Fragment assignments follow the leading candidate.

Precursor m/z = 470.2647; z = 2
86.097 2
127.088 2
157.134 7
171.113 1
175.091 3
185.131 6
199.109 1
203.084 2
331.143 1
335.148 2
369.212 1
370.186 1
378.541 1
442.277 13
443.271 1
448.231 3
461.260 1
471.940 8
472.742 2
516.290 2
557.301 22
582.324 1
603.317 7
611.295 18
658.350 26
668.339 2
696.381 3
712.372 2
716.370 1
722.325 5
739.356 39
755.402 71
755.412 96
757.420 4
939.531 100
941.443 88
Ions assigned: 442.277 -> y4; 557.301 -> y5; 658.350 -> y6; 755.402 -> y7; 185.131 -> b2; 157.134 -> a2; 461.260 -> prec-H2O 2+; 86.097 -> Imm-L/I
Top candidate: ALPTDAPVR
Confidence in the match: secure
Modified residues: none
Share of listed intensity explained: 27%
Bonds covered: 4 of 8
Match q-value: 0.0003
Order taken from the database: A1-L2, A6-R9

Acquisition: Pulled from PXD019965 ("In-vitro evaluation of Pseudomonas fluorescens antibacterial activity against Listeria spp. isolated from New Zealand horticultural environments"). The sample originates from Pseudomonas fluorescens. Experimental condition: material: cells; medium: BHI broth; time: 24 h growth; extract: whole-cell lysate, tryptic digest. The proteins had been digested by trypsin. Mass spectrometer used: TripleTOF 6600.